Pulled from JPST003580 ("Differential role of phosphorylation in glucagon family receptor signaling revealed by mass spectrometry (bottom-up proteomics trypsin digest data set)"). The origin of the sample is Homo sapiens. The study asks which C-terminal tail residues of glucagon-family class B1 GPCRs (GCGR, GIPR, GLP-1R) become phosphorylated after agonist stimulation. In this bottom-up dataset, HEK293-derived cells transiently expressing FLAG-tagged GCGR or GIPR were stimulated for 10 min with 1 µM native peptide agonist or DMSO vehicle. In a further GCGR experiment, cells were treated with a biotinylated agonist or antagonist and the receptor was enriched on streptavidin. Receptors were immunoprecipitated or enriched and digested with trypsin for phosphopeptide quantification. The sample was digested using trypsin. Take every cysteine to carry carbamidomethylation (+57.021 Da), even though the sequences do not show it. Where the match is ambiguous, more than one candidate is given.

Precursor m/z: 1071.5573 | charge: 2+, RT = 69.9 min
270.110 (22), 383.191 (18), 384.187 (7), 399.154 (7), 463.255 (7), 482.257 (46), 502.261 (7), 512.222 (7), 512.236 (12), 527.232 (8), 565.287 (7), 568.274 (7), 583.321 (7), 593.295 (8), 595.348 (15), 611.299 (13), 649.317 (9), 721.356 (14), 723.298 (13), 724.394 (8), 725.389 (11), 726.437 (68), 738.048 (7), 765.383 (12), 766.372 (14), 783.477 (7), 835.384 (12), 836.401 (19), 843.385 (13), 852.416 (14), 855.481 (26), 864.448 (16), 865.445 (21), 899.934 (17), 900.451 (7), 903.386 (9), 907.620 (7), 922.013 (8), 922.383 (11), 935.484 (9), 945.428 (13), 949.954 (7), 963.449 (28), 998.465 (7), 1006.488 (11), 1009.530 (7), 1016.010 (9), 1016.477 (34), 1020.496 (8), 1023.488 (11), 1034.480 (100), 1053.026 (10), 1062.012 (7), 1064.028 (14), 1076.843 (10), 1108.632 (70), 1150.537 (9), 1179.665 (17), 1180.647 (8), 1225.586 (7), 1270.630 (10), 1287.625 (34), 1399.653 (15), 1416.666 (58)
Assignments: y7 (726.437), y8 +E (855.481), y11 +PGV (1108.632), y12 +A (1179.665), b4 (463.255), b6 +GE (649.317), b8 +AD (835.384), b9 +Q (963.449), b10 +A (1034.480), b13 +PGV (1287.625), b14 +E (1416.666), b5-H2O (502.261), b9-H2O (945.428), b10-H2O (1016.477), b14-NH3 (1399.653), a10 (1006.488), internal PGD (270.110), internal PGVE (383.191), internal EPGD (399.154), internal PGDIVL (595.348)
What it could be:
  ITFTGEADQAPGVEPGDIVLL, 0.90
Modifications: none
Calculated mass: 2141.0892 Da
Precursor mass error: +5.1 ppm
Bonds covered: 7 of 20
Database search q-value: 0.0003
Taxon: Homo sapiens
Residues the ladder does not order: I1-T4, G5-E6, A7-D8, P11-V13, P15-L21